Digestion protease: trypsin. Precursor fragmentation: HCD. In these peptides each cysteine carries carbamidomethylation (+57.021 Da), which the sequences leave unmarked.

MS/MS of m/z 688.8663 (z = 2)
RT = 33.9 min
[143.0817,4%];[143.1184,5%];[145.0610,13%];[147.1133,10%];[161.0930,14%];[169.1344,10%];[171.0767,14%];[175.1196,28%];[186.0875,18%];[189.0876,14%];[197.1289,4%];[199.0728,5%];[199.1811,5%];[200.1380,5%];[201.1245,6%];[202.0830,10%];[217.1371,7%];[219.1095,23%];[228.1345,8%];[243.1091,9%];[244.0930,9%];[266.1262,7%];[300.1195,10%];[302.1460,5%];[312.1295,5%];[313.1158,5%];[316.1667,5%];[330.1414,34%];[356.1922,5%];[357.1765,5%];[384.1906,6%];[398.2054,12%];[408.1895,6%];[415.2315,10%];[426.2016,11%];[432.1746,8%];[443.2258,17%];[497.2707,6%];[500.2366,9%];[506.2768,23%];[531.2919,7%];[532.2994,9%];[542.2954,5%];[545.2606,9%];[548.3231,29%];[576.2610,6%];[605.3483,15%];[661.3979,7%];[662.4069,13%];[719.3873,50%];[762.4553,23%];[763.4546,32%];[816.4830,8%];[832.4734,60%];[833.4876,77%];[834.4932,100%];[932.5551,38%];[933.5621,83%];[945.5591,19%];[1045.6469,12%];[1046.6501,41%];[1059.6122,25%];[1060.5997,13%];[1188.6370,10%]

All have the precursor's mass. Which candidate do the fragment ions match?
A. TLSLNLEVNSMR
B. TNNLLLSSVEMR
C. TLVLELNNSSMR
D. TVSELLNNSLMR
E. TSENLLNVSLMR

Result: E, TSENLLNVSLMR.

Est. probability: 0.99
Matched peaks: y7 = 832.4734, y6 = 719.3873, y1 = 175.1196, y4 = 506.2768, y8 = 945.5591, y5 = 605.3483, a2 = 161.0930, b2-H2O = 171.0767, b2 = 189.0876, y10 = 1188.6370, b3-H2O = 300.1195, b5 = 545.2606, b4 = 432.1746, int(ENL) = 357.1765
Probable second peptide in the scan: SGGQLVATLPYIR, 2+, precursor 687.89. Ions: b2 = 145.0610, b3 = 202.0830, b4 = 330.1414, b5 = 443.2258, b6 = 542.2954, y4 = 548.3231, y6 = 762.4553, y7 = 833.4876, y8 = 932.5551, y9 = 1045.6469